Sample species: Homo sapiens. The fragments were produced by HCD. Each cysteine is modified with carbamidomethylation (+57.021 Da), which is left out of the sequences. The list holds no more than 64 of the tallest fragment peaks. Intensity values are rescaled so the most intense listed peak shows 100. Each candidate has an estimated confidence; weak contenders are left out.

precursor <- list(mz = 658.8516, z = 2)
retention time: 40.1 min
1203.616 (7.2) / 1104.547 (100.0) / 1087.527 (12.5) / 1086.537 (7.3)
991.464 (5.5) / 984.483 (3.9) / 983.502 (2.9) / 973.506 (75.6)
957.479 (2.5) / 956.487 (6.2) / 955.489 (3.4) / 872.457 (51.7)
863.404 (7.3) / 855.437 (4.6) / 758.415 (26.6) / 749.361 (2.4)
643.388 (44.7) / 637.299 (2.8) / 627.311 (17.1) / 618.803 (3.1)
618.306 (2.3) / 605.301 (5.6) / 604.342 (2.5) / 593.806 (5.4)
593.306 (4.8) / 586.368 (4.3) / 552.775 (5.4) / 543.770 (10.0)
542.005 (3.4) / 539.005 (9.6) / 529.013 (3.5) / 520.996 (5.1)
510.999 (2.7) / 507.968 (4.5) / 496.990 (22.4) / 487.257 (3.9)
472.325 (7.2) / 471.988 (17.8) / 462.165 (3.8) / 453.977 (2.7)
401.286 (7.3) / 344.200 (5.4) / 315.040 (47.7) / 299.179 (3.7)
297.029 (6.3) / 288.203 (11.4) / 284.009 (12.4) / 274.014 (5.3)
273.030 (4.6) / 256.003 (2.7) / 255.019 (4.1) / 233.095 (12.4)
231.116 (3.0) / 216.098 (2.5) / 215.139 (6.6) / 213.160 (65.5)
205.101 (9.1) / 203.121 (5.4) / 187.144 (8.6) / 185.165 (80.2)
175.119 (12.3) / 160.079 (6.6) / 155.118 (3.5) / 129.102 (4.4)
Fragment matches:
175.12 → y1 +R
288.20 → y2 +L
401.29 → y3 +I
472.33 → y4 +A
586.37 → y5 +N
643.39 → y6 +G
758.42 → y7 +D
872.46 → y8 +N
973.51 → y9 +T
487.26 → y9++
1104.55 → y10 +M
552.78 → y10++
1203.62 → y11 +V
213.16 → b2 +IV
344.20 → b3 +M
855.44 → y8-NH3
955.49 → y9-H2O
956.49 → y9-NH3
1086.54 → y10-H2O
1087.53 → y10-NH3
543.77 → y10-H2O++
593.31 → y11-H2O++
185.17 → a2
203.12 → internal-VM-CO
205.10 → internal-MT-CO
216.10 → internal-TN
231.12 → internal-VM
233.10 → internal-MT
462.17 → internal-MTND
593.81 → y11-H2O++ iso1
Proposed peptide: IVMTNDGNAILR
Estimated confidence: 99%
Mods: none | Theoretical neutral mass: 1315.6918 Da | Matched intensity: 71% | Cleavages seen: 11 of 11 | From protein: T-complex protein 1 subunit gamma (CCT3, P49368) | Position in protein: 57-68 | Neutral mass: 1315.689 Da